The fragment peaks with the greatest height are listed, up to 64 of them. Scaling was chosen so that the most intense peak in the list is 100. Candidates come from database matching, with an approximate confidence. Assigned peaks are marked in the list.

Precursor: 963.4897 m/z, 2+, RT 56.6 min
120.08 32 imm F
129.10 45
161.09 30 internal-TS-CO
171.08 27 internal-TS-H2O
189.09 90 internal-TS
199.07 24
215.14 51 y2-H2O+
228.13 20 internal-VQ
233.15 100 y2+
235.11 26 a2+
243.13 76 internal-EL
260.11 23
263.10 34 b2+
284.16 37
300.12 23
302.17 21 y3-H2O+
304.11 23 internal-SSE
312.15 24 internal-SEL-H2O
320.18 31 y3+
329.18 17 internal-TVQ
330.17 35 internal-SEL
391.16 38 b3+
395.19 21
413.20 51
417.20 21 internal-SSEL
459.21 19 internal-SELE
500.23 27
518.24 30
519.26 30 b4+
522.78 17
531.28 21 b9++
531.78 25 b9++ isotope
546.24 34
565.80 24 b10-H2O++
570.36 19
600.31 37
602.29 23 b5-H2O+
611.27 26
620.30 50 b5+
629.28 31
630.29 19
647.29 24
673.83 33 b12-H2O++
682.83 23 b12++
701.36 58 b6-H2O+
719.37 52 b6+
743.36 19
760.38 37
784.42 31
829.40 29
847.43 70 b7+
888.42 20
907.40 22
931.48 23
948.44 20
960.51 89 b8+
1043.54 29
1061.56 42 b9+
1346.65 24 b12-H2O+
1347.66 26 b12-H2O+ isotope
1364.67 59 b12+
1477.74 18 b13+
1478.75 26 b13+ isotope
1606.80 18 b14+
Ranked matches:
- DFQKTVQLTSSELESTL (0.99)
Mods: none
Monoisotopic mass: 1924.9630 Da
Precursor mass error: +1.0 ppm
Share of listed intensity explained: 67%
Cleavages seen: 12 of 16
Species: Homo sapiens

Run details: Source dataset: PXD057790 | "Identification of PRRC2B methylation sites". The sample was prepared from Homo sapiens. The study asks whether arginines in the RG-rich regions of the human RNA-binding protein PRRC2B are methylated. HA-tagged PRRC2B was immunoprecipitated from transfected HEK 293T cells, digested with chymotrypsin and analysed by LC-MS/MS to map methylated arginines. Proteins were digested with chymotrypsin. Instrument and fragmentation method: Q Exactive, HCD.